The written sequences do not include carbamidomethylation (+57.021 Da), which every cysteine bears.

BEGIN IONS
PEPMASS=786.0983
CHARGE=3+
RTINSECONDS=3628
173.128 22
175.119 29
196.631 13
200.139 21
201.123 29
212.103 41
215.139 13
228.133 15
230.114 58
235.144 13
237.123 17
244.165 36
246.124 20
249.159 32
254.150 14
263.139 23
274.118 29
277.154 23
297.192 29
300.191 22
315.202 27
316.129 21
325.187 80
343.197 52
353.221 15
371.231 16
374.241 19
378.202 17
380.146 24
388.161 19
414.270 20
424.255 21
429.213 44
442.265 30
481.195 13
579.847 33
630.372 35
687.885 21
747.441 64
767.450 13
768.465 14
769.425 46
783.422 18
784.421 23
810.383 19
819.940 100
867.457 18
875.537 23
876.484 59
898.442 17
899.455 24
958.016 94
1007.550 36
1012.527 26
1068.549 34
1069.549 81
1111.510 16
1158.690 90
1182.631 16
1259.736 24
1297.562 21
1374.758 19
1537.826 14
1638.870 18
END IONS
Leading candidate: AASLVYITYDTPSVKPYINIK
Match confidence: 99%
PTMs: none; Chemical formula: C111H174N24O32; Theoretical neutral mass: 2355.2726 Da; Mass error: +0.2 ppm; Backbone bonds with an ion: 13 of 20; Protein match: Indole-3-acetaldehyde oxidase (PSYICH_LOCUS2280, A0A9P0CKE7); Residues: 638-658; Protein's organism: Psylliodes chrysocephalus
Peak assignments: 819.940 [y14 2+]; 958.016 [y16 2+]; 1158.690 [y10]; 325.187 [b4-H2O]; 747.441 [y6]; 876.484 [y15 2+]; 230.114 [b3]; 343.197 [b4]; 212.103 [b3-H2O]; 1007.550 [y17 2+]; 244.165 [y4 2+]; 630.372 [y11 2+]; 579.847 [y10 2+]; 249.159 [internal-YI-CO]; 442.265 [b5]; 201.123 [internal-SL]; 315.202 [a4]; 1259.736 [y11]; 380.146 [internal-TYD]; 263.139 [internal-VY]; 875.537 [y7]; 277.154 [internal-YI]; 300.191 [internal-SLV]; 173.128 [internal-SL-CO]; 687.885 [y12 2+]; 424.255 [b5-H2O]; 200.139 [internal-IN-CO]; 414.270 [a5]; 1374.758 [y12]; 374.241 [y3]; 1638.870 [y14]; 378.202 [internal-YIT]; 371.231 [internal-ASLV]; 228.133 [internal-IN]; 1537.826 [y13]; 481.195 [internal-TYDT]; 235.144 [internal-VY-CO]; 215.139 [internal-IT]

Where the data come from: The analysed material came from Psylliodes chrysocephalus. Sample details: material: whole body, adult females (pool of 4). Proteolysis: trypsin. MS instrument: Q Exactive | fragmentation: HCD.